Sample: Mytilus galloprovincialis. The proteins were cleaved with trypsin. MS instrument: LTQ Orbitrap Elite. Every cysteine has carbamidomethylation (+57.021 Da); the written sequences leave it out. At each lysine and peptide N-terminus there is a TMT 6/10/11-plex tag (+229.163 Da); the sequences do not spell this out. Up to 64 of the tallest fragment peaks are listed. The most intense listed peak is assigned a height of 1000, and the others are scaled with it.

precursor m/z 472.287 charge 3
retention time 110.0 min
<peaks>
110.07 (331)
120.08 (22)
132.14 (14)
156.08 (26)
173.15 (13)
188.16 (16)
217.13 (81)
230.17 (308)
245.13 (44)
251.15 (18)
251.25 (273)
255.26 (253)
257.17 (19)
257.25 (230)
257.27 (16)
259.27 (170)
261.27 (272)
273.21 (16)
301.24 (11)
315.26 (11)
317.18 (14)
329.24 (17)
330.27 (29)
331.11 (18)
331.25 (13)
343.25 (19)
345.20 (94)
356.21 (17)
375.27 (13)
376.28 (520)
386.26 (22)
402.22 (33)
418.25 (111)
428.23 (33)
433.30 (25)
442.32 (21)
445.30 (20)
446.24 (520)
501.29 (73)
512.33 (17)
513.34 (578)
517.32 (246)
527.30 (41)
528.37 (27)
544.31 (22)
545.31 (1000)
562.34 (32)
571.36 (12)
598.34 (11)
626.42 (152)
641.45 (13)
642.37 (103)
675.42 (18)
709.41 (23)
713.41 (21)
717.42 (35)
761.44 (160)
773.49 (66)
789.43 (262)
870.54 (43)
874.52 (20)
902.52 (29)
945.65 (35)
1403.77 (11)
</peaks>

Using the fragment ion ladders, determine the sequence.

With m/z 472.287 and charge 3+, the precursor has a neutral mass of 1413.839 Da.

Reading from the C-terminal end, the y series starts at water plus a proton (19.018):
y1 376.28: +357.26 = K(+229.16)
y2 513.34: +137.06 = H
y3 626.42: +113.08 = L/I
y4 773.49: +147.07 = F
y5 870.54: +97.05 = P
From the final y ion to the full peptide (MH+): 544.31 = a gap of unknown composition

b-ion series, N-terminus onward, starting at 1.007 (a proton):
b1 345.20: +344.19 = D with the terminal +229.16
b2 446.24: +101.04 = T
b3 545.31: +99.07 = V
b4 642.37: +97.06 = P
b5 789.43: +147.06 = F
b6 902.52: +113.09 = L/I
From the last b ion to the whole peptide (MH+ - H2O): 494.32 = perhaps H + K(+229.16) (order unknown)

For the matched peptide, DTVPFLHK, the calculated mass is 1413.839 Da. Caveat: nothing in these steps tells L from I.

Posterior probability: 99%
Peak identities:
110.07 imm. H
120.08 imm. F
217.13 internal PF-CO
230.17 whole tag
245.13 internal PF
251.15 internal LH
257.17 y2++
345.20 b1
376.28 y1
418.25 a2
428.23 b2-H2O
446.24 b2
513.34 y2
517.32 a3
527.30 b3-H2O
545.31 b3
626.42 y3
642.37 b4
761.44 a5
773.49 y4
789.43 b5
870.54 y5
874.52 a6
902.52 b6